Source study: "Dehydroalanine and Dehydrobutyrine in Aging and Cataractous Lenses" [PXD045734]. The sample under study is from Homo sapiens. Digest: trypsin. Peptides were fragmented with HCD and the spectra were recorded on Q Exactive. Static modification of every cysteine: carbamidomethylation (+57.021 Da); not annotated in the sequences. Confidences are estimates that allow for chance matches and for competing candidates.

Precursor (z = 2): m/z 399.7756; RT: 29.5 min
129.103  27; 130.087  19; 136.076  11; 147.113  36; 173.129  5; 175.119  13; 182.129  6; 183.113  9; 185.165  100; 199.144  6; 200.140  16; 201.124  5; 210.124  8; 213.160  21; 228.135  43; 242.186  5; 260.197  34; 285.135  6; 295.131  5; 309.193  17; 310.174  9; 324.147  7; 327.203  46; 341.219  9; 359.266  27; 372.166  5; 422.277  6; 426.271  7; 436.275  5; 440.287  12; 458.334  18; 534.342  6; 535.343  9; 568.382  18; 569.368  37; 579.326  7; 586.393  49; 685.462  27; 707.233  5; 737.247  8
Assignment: LVQVVLK (99%)
Error: -1.0 ppm
Intensity explained: 77%
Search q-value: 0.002
Protein match: Filensin (BFSP1, Q12934)
Protein's organism: Homo sapiens
Stretches of unproven order: none
Fragment ions: 147.113 [y1] | 260.197 [y2] | 359.266 [y3] | 458.334 [y4] | 586.393 [y5] | 685.462 [y6] | 213.160 [b2] | 341.219 [b3] | 440.287 [b4] | 129.103 [y1-H2O] | 130.087 [y1-NH3] | 242.186 [y2-H2O] | 569.368 [y5-NH3] | 422.277 [b4-H2O] | 185.165 [a2] | 199.144 [int. VV] | 200.140 [int. VQ-CO] | 228.135 [int. VQ] | 327.203 [int. VQV] | 426.271 [int. VQVV]